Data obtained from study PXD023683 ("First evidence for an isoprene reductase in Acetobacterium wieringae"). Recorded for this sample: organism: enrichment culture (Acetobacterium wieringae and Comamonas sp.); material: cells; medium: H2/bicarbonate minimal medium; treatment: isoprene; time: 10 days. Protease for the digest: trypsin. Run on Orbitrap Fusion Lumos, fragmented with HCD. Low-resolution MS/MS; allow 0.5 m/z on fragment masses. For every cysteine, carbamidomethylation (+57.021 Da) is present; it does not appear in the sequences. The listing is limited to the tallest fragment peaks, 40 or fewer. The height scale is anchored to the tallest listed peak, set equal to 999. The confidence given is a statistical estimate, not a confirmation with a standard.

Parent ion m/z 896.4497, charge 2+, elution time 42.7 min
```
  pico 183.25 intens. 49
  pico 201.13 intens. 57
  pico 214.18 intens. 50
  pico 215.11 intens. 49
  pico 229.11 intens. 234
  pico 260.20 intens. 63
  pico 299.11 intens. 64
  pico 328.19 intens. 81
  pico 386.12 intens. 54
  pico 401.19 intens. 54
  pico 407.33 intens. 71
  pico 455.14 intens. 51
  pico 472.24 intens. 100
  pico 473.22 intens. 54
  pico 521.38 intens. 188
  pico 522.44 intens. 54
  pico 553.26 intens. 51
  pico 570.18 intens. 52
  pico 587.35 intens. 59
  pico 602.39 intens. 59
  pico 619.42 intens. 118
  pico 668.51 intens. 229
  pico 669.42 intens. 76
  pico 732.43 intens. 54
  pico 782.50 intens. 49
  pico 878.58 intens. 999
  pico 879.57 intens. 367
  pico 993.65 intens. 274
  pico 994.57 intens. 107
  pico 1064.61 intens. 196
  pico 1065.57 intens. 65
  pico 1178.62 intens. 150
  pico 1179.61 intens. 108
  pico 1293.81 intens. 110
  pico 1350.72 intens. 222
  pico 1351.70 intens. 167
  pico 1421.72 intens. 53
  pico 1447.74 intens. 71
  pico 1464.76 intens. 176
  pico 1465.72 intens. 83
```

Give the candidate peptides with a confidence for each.
IDVNGDNADPLFNFLK
Assignment confidence: 0.99

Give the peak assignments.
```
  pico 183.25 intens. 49 unassigned
  pico 201.13 intens. 57 a_2+
  pico 214.18 intens. 50 unassigned
  pico 215.11 intens. 49 unassigned
  pico 229.11 intens. 234 b_2+
  pico 260.20 intens. 63 y_2+
  pico 299.11 intens. 64 unassigned
  pico 328.19 intens. 81 b_3+
  pico 386.12 intens. 54 unassigned
  pico 401.19 intens. 54 unassigned
  pico 407.33 intens. 71 y_3+
  pico 455.14 intens. 51 unassigned
  pico 472.24 intens. 100 unassigned
  pico 473.22 intens. 54 unassigned
  pico 521.38 intens. 188 y_4+
  pico 522.44 intens. 54 y_4+ iso1
  pico 553.26 intens. 51 unassigned
  pico 570.18 intens. 52 unassigned
  pico 587.35 intens. 59 unassigned
  pico 602.39 intens. 59 unassigned
  pico 619.42 intens. 118 unassigned
  pico 668.51 intens. 229 y_5+
  pico 669.42 intens. 76 y_5+ iso1
  pico 732.43 intens. 54 unassigned
  pico 782.50 intens. 49 unassigned
  pico 878.58 intens. 999 y_7+
  pico 879.57 intens. 367 y_7+ iso1
  pico 993.65 intens. 274 y_8+
  pico 994.57 intens. 107 y_8+ iso1
  pico 1064.61 intens. 196 y_9+
  pico 1065.57 intens. 65 y_9+ iso1
  pico 1178.62 intens. 150 y_10+
  pico 1179.61 intens. 108 y_10+ iso1
  pico 1293.81 intens. 110 y_11+
  pico 1350.72 intens. 222 y_12+
  pico 1351.70 intens. 167 y_12+ iso1
  pico 1421.72 intens. 53 unassigned
  pico 1447.74 intens. 71 y_13-NH3+
  pico 1464.76 intens. 176 y_13+
  pico 1465.72 intens. 83 y_13+ iso1
```

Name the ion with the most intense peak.
m/z 878.58: y_7+, the last 7 residues (PLFNFLK), charge 1+.

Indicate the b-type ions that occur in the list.
b2 and b3.